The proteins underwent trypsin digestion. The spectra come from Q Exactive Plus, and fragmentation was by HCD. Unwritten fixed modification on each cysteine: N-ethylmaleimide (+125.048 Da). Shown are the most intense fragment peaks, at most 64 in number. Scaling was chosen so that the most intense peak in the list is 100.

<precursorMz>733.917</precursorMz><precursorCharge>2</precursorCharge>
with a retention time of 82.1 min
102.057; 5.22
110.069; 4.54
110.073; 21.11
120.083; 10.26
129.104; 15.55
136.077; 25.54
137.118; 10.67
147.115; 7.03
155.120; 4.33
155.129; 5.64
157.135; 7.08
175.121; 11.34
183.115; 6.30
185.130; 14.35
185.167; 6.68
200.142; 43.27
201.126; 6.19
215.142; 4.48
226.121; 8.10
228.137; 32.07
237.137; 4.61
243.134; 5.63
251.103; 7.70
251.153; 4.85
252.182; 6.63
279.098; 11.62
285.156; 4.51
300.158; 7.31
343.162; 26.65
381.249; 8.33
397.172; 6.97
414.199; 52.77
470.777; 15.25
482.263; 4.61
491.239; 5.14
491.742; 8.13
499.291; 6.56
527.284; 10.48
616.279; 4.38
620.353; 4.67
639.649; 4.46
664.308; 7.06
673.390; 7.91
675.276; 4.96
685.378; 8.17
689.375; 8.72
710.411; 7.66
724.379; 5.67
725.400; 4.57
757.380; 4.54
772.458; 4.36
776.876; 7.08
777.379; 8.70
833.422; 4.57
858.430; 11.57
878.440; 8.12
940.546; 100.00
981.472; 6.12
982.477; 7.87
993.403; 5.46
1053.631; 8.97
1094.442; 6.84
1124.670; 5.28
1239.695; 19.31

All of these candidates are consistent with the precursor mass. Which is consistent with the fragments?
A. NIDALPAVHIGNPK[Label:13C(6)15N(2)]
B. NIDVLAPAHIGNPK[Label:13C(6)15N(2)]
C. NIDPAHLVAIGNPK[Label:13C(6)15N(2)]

Candidate A.

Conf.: 99%
Fragment annotation: H immonium (110.073), y1-H2O (137.118), y1 (155.129), int(AL-CO) (157.135), int(AL) (185.130), a2 (200.142), b2 (228.137), int(VH) (237.137), int(HI) (251.153), y2 (252.182), int(IGN) (285.156), int(IDA) (300.158), b3 (343.162), int(LPAV) (381.249), b4-NH3 (397.172), b4 (414.199), y9++ (470.777), a5 (499.291), b5 (527.284), y12++ (620.353), y6 (673.390), precursor-NH3++ (725.400), y7 (772.458), y9 (940.546), y10 (1053.631), y11 (1124.670), y12 (1239.695)